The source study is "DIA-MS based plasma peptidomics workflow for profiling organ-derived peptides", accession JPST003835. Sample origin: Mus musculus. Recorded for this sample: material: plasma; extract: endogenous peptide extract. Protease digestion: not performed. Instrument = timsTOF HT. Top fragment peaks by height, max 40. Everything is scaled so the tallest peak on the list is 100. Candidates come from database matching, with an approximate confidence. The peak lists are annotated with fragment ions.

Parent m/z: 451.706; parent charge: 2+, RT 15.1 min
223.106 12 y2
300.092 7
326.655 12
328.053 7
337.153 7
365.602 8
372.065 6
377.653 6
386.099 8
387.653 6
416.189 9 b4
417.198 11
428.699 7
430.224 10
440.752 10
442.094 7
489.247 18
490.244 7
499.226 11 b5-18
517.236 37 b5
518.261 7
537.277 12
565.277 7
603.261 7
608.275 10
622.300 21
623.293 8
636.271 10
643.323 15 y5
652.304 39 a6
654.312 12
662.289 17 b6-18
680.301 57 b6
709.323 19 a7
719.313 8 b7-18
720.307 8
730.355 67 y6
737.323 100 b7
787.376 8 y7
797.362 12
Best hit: DGSRTYGF
Match confidence: almost certain, 99%
Other candidates: nothing close
Mods: none | Elemental formula: C39H55N11O14 | Matched intensity: 61% | Backbone bonds with an ion: 7 of 7 | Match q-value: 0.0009 | Protein's organism: Mus musculus